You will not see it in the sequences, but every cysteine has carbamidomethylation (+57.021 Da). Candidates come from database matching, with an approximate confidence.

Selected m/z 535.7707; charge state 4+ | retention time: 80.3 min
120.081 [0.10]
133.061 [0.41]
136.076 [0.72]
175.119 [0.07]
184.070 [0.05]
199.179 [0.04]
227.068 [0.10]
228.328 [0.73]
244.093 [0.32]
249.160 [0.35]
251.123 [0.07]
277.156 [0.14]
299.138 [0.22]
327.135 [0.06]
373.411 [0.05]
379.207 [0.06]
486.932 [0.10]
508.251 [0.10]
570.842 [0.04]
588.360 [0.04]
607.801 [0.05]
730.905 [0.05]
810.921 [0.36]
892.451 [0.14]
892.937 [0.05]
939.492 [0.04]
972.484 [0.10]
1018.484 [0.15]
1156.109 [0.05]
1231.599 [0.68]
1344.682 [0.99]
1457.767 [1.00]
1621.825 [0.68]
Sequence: DQLYYLIGRPHFEEGFR (prob. 99%)
PTMs: none
Molecular formula: C100H142N26O27
Precursor mass error: -0.0 ppm
Bond coverage: 10 of 16
Source protein: SmpA / OmlA family (NCTC10529_00407, A0AAX2J251)
Location: 71-87
Species: Kingella kingae
Observed mass: 2139.054 Da
Residues whose order the peaks leave open: D1-Q2, G8-R9, P10-E13, G15-F16
Assignments: {"1457.767": "y(12)", "1344.682": "y(11)", "136.076": "Y immonium", "1231.599": "y(10)", "810.921": "y(13)^2+", "249.160": "internal LY-CO", "244.093": "b(2)", "299.138": "internal YY-CO", "1018.484": "y(8)", "277.156": "internal LY", "892.451": "y(14)^2+", "227.068": "b(2)-NH3", "120.081": "F immonium", "508.251": "y(4)", "175.119": "y(1)", "327.135": "internal YY", "379.207": "y(3)"}

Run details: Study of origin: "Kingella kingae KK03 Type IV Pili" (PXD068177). organism=Kingella kingae PYKK081. Pili sheared from plate-grown bacteria, ultracentrifuged and ammonium sulfate precipitated; PreOmics iST in-solution LysC/trypsin digestion; nano UPLC on Orbitrap Exploris 480, data-dependent acquisition; MaxQuant search. The sample: strain: KK03; genotype: wild type; material: purified type IV pili; medium: chocolate agar. Protease: trypsin. MS/MS acquired on Orbitrap Exploris 480.